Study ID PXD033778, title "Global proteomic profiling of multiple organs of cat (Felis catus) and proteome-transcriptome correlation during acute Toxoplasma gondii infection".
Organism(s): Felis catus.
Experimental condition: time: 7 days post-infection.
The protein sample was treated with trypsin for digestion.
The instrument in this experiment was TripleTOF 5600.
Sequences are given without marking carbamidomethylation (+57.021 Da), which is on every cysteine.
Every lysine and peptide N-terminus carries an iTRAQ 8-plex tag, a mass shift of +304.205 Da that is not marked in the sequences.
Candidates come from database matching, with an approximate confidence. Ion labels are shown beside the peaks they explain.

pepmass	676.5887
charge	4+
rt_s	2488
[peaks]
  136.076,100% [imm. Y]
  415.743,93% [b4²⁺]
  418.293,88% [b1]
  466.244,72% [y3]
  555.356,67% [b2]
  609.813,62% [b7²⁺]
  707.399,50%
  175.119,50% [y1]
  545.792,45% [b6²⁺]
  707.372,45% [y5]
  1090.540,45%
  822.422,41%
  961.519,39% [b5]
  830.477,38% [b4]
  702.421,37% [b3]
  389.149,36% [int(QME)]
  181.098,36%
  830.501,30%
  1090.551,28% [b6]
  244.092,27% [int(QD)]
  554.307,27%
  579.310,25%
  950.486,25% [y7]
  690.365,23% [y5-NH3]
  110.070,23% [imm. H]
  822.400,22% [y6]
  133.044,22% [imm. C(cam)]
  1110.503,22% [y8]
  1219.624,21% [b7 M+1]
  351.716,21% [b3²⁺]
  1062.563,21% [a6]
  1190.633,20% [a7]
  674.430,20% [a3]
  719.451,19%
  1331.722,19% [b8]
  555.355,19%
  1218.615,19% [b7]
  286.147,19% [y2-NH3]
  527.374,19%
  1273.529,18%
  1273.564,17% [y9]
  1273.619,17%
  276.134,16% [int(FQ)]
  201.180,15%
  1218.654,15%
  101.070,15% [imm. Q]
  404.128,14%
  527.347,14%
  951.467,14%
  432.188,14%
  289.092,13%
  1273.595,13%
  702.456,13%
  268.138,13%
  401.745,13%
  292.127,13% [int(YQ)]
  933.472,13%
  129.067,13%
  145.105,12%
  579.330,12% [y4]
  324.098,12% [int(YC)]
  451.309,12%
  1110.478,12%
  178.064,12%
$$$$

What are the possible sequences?
LHFQMEQIVYCQDQIYQR, 0.99